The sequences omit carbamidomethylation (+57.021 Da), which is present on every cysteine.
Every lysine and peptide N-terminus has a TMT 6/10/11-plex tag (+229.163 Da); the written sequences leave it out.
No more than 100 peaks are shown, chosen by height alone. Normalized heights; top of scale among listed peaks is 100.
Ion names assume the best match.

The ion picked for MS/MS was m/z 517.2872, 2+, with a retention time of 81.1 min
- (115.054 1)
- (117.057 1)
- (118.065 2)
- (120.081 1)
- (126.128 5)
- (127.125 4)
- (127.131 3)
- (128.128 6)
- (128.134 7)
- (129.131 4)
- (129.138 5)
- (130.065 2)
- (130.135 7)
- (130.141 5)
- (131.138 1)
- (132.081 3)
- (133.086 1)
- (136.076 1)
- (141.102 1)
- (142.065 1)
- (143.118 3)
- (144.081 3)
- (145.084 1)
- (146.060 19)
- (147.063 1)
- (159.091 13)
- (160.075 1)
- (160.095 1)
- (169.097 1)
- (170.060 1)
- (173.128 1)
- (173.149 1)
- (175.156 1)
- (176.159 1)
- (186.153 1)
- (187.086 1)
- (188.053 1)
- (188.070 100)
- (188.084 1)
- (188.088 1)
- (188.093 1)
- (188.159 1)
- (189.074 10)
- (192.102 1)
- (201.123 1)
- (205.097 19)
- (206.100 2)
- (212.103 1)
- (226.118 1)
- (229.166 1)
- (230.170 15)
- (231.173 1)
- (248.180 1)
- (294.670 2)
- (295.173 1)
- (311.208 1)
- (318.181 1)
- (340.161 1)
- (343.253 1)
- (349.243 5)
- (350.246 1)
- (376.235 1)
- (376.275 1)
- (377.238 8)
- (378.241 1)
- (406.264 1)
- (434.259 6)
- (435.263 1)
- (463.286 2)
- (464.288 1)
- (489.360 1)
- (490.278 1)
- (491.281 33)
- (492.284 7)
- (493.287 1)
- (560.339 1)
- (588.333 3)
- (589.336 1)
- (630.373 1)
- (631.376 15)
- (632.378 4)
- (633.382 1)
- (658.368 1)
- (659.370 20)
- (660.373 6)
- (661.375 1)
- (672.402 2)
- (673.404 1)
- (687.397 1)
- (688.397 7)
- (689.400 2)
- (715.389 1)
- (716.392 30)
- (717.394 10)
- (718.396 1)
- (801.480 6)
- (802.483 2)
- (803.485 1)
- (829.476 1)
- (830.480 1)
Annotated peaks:
120.081	Imm-F
126.128	reporter
127.125	reporter
127.131	reporter
128.128	reporter
128.134	reporter
129.131	reporter
129.138	reporter
130.135	reporter
130.141	reporter
131.138	reporter
141.102	internal-PA-CO
159.091	Imm-W
160.095	Imm-W 13C
169.097	internal-PA
187.086	y1-H2O
205.097	y1
206.100	y1 13C
212.103	internal-GGP
226.118	internal-GPA
230.170	whole tag
231.173	whole tag 13C
318.181	y2
349.243	a1
350.246	a1 13C
377.238	b1
378.241	b1 13C
406.264	a2
434.259	b2
435.263	b2 13C
463.286	a3
464.288	a3 13C
491.281	b3
492.284	b3 13C
493.287	b3 13C2
560.339	a4
588.333	b4
589.336	b4 13C
631.376	a5
632.378	a5 13C
633.382	a5 13C2
659.370	b5
660.373	b5 13C
661.375	b5 13C2
688.397	a6
689.400	a6 13C
716.392	b6
717.394	b6 13C
718.396	b6 13C2
801.480	a7
802.483	a7 13C
803.485	a7 13C2
829.476	b7
830.480	b7 13C
Leading candidate: FGGPAGLW
Probability correct: 0.99
Modified residues: only the fixed ones | Formula: C48[13C]4H73N10[15N]O11 | Error: +0.3 ppm | Matched intensity: 63% | Cleavages seen: 7 of 7 | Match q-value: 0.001 | Precursor neutral mass: 1032.560 Da | Cleavage: one end was not made by the enzyme

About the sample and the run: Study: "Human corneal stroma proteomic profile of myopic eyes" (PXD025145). Sample organism: Homo sapiens. Conditions of this sample: run type: fraction series; material: corneal stroma tissue (surgical lenticule); clinical group: myopia; tmt channels: low myopia (3 pools) and high myopia (3 pools); fraction: fraction 14. For digestion, trypsin was used. Recorded with HCD fragmentation (instrument: Q Exactive).